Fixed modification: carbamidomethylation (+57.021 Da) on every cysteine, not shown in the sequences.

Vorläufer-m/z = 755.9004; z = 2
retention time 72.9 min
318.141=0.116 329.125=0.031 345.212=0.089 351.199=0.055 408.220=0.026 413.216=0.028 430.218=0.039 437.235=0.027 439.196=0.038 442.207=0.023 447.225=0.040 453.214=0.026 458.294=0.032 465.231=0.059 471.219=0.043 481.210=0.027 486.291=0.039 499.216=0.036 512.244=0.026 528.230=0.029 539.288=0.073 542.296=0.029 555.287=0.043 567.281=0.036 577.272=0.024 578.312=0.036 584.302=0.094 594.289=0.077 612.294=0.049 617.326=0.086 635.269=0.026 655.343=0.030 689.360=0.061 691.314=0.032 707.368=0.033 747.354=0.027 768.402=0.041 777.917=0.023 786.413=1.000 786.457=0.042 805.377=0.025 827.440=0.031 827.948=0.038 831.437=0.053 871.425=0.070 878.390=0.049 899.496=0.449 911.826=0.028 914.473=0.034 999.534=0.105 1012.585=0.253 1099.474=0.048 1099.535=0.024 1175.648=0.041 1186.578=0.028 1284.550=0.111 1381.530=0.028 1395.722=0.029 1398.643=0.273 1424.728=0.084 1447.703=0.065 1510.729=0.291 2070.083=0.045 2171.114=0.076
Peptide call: FSTYILPACLPTK (confidence 99%)
Molecular formula: C71H111N15O19S
Precursor error: -2.6 ppm
Share of listed intensity explained: 51%
Bonds covered: 7 of 12
Observed mass: 1509.786 Da
Assigned peaks: 345.212: y3, 458.294: y4, 689.360: y6, 786.413: y7, 899.496: y8, 1012.585: y9, 1175.648: y10, 499.216: b4, 612.294: b5, 768.402: y7-H2O, 318.141: b3-H2O, 481.210: b4-H2O, 594.289: b5-H2O, 707.368: b6-H2O, 471.219: a4, 584.302: a5, 329.125: int PAC, 442.207: int LPAC, 465.231: int STYI

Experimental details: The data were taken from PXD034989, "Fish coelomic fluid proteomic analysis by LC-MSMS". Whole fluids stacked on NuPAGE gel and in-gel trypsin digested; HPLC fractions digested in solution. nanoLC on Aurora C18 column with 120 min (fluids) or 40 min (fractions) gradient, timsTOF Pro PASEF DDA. Proteins were digested with trypsin. The instrument was timsTOF Pro.